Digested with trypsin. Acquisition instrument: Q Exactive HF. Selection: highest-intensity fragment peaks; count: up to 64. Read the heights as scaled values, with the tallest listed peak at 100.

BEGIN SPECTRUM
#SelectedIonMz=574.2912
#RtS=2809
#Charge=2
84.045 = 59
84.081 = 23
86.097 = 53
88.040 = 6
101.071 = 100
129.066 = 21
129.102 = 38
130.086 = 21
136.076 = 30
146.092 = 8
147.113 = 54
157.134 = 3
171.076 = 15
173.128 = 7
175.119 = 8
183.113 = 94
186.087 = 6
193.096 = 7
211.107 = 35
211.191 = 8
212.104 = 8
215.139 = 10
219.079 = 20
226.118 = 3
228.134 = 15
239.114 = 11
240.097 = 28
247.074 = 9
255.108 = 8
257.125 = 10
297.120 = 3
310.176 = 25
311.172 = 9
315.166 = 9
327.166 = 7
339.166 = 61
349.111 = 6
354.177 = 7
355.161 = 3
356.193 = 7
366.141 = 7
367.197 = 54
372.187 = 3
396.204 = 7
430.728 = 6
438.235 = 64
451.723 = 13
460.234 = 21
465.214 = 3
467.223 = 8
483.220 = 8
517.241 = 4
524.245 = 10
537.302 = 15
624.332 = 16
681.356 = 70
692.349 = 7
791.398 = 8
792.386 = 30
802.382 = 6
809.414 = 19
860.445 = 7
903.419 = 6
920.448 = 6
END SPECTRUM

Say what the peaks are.
84.045 is a1 | 84.081 is immonium K-NH3 | 101.071 is immonium Q | 129.066 is AG internal | 129.102 is y1-H2O | 130.086 is y1-NH3 | 136.076 is immonium Y | 147.113 is y1 | 183.113 is a2 | 186.087 is QG internal | 193.096 is b2-H2O | 211.107 is b2 | 228.134 is VQ internal | 257.125 is QQ internal | 310.176 is y2 | 311.172 is a3 | 315.166 is GSVA internal | 339.166 is b3 | 356.193 is VQQ internal | 367.197 is y3 | 372.187 is QGSV internal | 396.204 is y8-H2O²⁺ | 438.235 is y4 | 460.234 is y9-H2O²⁺ | 467.223 is b4 | 524.245 is b5 | 537.302 is y5 | 624.332 is y6 | 681.356 is y7 | 791.398 is y8-H2O | 792.386 is y8-NH3 | 809.414 is y8 | 920.448 is y9-NH3

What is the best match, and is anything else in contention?
(-17.03)-QVQQGSVAGYK
Confidence: very strong
Other contenders: none

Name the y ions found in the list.
y1, y2, y3, y4, y5, y6, y7 and y8.